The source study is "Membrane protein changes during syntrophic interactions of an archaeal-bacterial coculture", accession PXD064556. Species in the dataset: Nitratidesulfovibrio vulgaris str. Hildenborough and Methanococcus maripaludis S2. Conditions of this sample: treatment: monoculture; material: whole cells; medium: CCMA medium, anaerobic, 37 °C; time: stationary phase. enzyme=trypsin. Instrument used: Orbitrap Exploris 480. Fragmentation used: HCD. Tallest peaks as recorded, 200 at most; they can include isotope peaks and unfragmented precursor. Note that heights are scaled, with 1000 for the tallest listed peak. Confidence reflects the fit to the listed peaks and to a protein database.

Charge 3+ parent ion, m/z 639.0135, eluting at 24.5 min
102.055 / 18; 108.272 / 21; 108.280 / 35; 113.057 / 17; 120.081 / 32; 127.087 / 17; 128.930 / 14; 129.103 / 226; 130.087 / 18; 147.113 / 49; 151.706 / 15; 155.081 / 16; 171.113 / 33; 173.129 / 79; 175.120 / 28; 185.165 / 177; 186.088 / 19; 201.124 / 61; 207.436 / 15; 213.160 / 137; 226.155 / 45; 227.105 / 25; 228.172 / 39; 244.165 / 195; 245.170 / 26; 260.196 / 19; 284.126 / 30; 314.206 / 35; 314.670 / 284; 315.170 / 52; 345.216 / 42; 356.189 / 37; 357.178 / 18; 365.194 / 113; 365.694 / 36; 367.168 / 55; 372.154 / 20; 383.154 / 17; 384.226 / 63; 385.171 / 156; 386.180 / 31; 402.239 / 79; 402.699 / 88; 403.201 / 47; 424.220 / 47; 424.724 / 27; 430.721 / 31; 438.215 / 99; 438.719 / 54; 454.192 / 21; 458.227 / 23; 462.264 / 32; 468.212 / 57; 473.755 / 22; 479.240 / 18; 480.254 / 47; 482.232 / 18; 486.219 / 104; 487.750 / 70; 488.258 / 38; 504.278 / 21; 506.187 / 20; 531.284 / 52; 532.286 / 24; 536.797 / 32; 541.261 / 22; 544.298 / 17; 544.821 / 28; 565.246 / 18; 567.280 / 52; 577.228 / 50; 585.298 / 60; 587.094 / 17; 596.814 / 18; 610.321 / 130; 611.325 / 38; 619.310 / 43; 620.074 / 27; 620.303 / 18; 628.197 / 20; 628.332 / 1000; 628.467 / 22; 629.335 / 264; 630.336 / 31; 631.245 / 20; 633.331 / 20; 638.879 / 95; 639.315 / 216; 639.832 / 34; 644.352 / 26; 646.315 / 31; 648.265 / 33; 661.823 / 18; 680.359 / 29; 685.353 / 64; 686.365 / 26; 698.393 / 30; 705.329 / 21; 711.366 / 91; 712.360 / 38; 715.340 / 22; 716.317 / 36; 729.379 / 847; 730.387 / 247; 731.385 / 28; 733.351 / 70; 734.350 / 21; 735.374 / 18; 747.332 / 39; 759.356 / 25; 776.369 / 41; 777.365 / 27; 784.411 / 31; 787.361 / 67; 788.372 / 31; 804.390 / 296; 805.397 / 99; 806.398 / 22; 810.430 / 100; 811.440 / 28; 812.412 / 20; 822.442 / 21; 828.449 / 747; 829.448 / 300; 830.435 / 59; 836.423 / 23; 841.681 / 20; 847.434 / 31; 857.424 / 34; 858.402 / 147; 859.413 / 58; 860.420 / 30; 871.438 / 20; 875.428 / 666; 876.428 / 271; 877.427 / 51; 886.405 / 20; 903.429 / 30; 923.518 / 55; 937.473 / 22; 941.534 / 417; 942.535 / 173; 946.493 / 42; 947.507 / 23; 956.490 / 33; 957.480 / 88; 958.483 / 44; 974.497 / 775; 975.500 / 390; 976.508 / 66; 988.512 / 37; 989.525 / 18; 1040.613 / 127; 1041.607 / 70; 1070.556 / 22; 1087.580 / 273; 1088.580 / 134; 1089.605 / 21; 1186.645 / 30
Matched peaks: 147.113 [y1 +K]; 244.165 [y2 +P]; 345.216 [y3 +T]; 402.239 [y4 +G]; 531.284 [y5 +E]; 628.332 [y6 +P]; 314.670 [y6(2+)]; 729.379 [y7 +T]; 365.194 [y7(2+)]; 828.449 [y8 +V]; 941.534 [y9 +I]; 1040.613 [y10 +V]; 228.172 [b2 +VK]; 504.278 [b4 +FE]; 619.310 [b5 +D]; 733.351 [b6 +N]; 804.390 [b7 +A]; 402.699 [b7(2+)]; 875.428 [b8 +A]; 438.215 [b8(2+)]; 974.497 [b9 +V]; 487.750 [b9(2+)]; 1087.580 [b10 +I]; 544.298 [b10(2+)]; 1186.645 [b11 +V]; 644.352 [b12(2+) +T]; 836.423 [b16(2+)]; 129.103 [y1-18]; 130.087 [y1-17]; 226.155 [y2-18]; 384.226 [y4-18]; 610.321 [y6-18]; 711.366 [y7-18]; 712.360 [y7-17]; 356.189 [y7-18(2+)]; 810.430 [y8-18]; 923.518 [y9-18]; 462.264 [y9-18(2+)]; 715.340 [b6-18]; 716.317 [b6-17]; 787.361 [b7-17]; 857.424 [b8-18]; 858.402 [b8-17]; 956.490 [b9-18]; 957.480 [b9-17]; 479.240 [b9-17(2+)]; 1070.556 [b10-17]; 847.434 [a8]; 633.331 [parent-17(3+)]; 171.113 [int(AV)]; 173.129 [int(VT-28)]; 185.165 [int(VI-28)]; 186.088 [int(NA)]; 201.124 [int(VT)]; 213.160 [int(VI)]; 227.105 [int(PE)]; 284.126 [int(PEG)]; 314.206 [int(IVT)]; 372.154 [int(DNAA)]; 385.171 [int(TPEG)]; 506.187 [int(FEDN)]; 102.055 [immonium E]; 120.081 [immonium F]; 245.170 [y2 13C]; 315.170 [y6(2+) 13C]; 365.694 [y7(2+) 13C]; 403.201 [b7(2+) 13C]; 438.719 [b8(2+) 13C]; 532.286 [y5 13C]; 611.325 [y6-18 13C]; 629.335 [y6 13C]; 630.336 [y6 13C2]; 730.387 [y7 13C]; 731.385 [y7 13C2]; 734.350 [b6 13C]; 805.397 [b7 13C]; 806.398 [b7 13C2]; 811.440 [y8-18 13C]; 829.448 [y8 13C]; 859.413 [b8-17 13C]; 860.420 [b8-17 13C2]; 876.428 [b8 13C]; 877.427 [b8 13C2]; 942.535 [y9 13C]; 958.483 [b9-17 13C]; 975.500 [b9 13C]; 976.508 [b9 13C2]; 1088.580 [b10 13C]
Suggested sequence: VKFEDNAAVIVTPEGTPK, probability 0.99
Mods: none
Calculated monoisotopic mass: 1914.0098 Da
Error: +4.6 ppm
Taxon: Methanococcus maripaludis
Precursor neutral mass: 1914.019 Da